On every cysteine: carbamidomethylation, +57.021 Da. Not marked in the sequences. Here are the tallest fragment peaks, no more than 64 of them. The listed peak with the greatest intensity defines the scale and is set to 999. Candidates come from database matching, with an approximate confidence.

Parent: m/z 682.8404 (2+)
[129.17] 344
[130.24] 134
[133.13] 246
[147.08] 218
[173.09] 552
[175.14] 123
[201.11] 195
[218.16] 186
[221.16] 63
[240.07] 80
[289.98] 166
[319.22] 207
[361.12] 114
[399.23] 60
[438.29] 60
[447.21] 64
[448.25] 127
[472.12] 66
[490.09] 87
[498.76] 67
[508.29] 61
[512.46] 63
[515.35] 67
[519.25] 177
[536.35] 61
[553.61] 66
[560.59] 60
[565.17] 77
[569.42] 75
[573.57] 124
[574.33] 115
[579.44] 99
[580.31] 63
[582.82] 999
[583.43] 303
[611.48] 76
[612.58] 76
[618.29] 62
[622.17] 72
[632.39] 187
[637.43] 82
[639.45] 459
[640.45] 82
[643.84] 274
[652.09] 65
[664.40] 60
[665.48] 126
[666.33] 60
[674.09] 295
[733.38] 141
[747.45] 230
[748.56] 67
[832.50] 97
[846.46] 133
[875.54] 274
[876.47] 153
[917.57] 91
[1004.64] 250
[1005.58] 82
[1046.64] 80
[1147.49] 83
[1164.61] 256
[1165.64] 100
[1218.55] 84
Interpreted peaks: 147.08 is y1 +K, 218.16 is y2 +A, 319.22 is y3 +T, 448.25 is y4 +E, 519.25 is y5 +A, 632.39 is y6 +L, 747.45 is y7 +D, 875.54 is y8 +K, 438.29 is y8^2, 1004.64 is y9 +E, 1164.61 is y10 +C, 582.82 is y10^2, 639.45 is y11^2 +L, 201.11 is b2 +SL, 361.12 is b3 +C, 490.09 is b4 +E, 618.29 is b5 +K, 733.38 is b6 +D, 846.46 is b7 +L, 917.57 is b8 +A, 1046.64 is b9 +E, 1147.49 is b10 +T, 1218.55 is b11 +A, 129.17 is y1-18, 472.12 is b4-18, 173.09 is a2, 674.09 is prec-18^2, 748.56 is y7 13C, 876.47 is y8 13C, 1005.58 is y9 13C, 1165.64 is y10 13C
Proposed peptide: SLCEKDLAETAK - high
Modified residues: only the fixed ones
Precursor error: +0.7 ppm
Protein's organism: Methylorubrum extorquens
Observed mass: 1363.666 Da

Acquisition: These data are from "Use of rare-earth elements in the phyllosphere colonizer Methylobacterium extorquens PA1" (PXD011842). The sample was obtained from Methylorubrum extorquens PA1. Proteolysis: trypsin. Instrument: Orbitrap Fusion (fragmentation by HCD). MS2 resolution: low (0.5 m/z tolerance).